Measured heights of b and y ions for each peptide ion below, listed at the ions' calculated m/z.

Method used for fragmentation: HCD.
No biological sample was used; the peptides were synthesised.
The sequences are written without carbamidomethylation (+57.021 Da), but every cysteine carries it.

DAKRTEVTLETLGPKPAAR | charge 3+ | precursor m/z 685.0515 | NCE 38
175.1190 38 y1
187.0713 4 b2
207.6266 2 y4²⁺
246.1561 3 y2
271.6741 2 y5²⁺
317.1932 3 y3
320.2005 7 y6²⁺
348.7112 32 y7²⁺
351.1825 5 b6²⁺
400.7167 4 b7²⁺
405.2532 11 y8²⁺
414.2459 79 y4
451.2405 10 b8²⁺
455.7771 11 y9²⁺
471.2674 4 b4
507.7826 8 b9²⁺
520.2984 3 y10²⁺
542.3409 11 y5
572.3151 9 b5
622.8277 3 b11²⁺
627.3643 2 y12²⁺
639.3937 54 y6
696.4152 100 y7
701.3577 14 b6
800.4261 10 b7
809.4992 28 y8
820.4543 2 b15²⁺
901.4738 12 b8
910.5469 21 y9
1014.5579 7 b9
1039.5895 9 y10
1143.6005 9 b10
1152.6736 3 y11
1244.6481 5 b11
1414.7537 2 b13

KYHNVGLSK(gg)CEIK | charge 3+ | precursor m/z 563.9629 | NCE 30
147.1128 48 y1
260.1969 41 y2
272.1373 22 b4²⁺
292.1656 9 b2
321.6715 24 b5²⁺
350.1823 54 b6²⁺
389.2395 4 y3
396.2076 9 y5²⁺
406.7243 48 b7²⁺
429.2245 22 b3
439.7237 30 y6²⁺
450.2403 10 b8²⁺
496.2657 11 y7²⁺
524.7764 6 y8²⁺
543.2674 26 b4
549.2701 57 y4
574.3106 6 y9²⁺
631.3321 5 y10²⁺
642.3358 21 b5
651.3246 5 b10²⁺
699.3573 36 b6
699.8616 32 y11²⁺
715.8459 20 b11²⁺
772.3879 15 b12²⁺
781.3932 22 y12²⁺
791.4080 36 y5
812.4413 25 b7
878.4400 100 y6
899.4734 11 b8
991.5241 20 y7
1048.5455 57 y8
1147.6140 7 y9